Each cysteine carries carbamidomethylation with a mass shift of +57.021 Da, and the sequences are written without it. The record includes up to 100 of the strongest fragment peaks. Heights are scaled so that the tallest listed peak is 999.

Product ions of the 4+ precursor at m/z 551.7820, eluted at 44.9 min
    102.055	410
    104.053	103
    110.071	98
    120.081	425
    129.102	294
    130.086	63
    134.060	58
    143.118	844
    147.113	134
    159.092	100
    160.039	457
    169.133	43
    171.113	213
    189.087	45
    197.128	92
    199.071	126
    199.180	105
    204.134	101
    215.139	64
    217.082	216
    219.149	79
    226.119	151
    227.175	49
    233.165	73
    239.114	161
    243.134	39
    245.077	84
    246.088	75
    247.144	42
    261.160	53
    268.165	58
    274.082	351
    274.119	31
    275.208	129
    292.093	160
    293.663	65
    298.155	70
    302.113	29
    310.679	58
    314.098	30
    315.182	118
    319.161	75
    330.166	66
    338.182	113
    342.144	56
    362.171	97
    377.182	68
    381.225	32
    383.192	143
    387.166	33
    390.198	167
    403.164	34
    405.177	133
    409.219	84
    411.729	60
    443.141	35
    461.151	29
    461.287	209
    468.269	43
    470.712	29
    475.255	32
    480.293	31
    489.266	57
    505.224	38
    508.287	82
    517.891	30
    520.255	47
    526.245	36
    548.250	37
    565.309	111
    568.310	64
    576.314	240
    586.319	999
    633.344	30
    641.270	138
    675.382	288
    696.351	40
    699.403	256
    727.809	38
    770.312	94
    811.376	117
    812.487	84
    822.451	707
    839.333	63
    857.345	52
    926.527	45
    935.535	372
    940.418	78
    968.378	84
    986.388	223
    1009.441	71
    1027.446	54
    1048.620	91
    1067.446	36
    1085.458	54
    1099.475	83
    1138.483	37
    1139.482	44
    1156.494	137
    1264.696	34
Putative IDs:
* AVTHVGMDESEIIFVDWKK 0.99
Modifications: none; Elemental formula: C100H154N24O30S; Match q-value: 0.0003; Neutral mass: 2203.099 Da; Stretches of unproven order: A1-V2, T3-H4
Labelled peaks: 147.113 = y1, 275.208 = y2, 461.287 = y3, 576.314 = y4, 675.382 = y5, 822.451 = y6, 411.729 = y6^2+, 935.535 = y7, 468.269 = y7^2+, 1048.620 = y8, 1264.696 = y10, 171.113 = b2, 409.219 = b4, 508.287 = b5, 565.309 = b6, 696.351 = b7, 811.376 = b8, 940.418 = b9, 470.712 = b9^2+, 1027.446 = b10, 1156.494 = b11, 129.102 = y1-H2O, 130.086 = y1-NH3, 1009.441 = b10-H2O, 505.224 = b10-H2O^2+, 1138.483 = b11-H2O, 143.118 = a2, 381.225 = a4, 480.293 = a5, 189.087 = int(ES-CO), 199.071 = int(ES-H2O), 199.180 = int(II-CO), 215.139 = int(EI-CO), 217.082 = int(ES), 219.149 = int(FV-CO), 227.175 = int(II), 233.165 = int(IF-CO), 239.114 = int(TH), 243.134 = int(EI), 245.077 = int(DE), 247.144 = int(FV), 261.160 = int(IF), 274.119 = int(DW-CO), 302.113 = int(DW), 315.182 = int(WK), 330.166 = int(SEI), 338.182 = int(VTH), 362.171 = int(FVD), 403.164 = int(VGMD), 461.151 = int(DESE), 475.255 = int(IFVD), 548.250 = int(FVDW), 102.055 = Imm-E, 104.053 = Imm-M, 110.071 = Imm-H, 120.081 = Imm-F, 159.092 = Imm-W, 1139.482 = b11-H2O isotope

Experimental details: The sample was sourced from Mus musculus. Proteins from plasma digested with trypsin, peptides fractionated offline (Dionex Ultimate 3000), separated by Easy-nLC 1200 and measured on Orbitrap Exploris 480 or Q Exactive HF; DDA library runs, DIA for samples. Enzyme: trypsin. Fragmentation technique: HCD.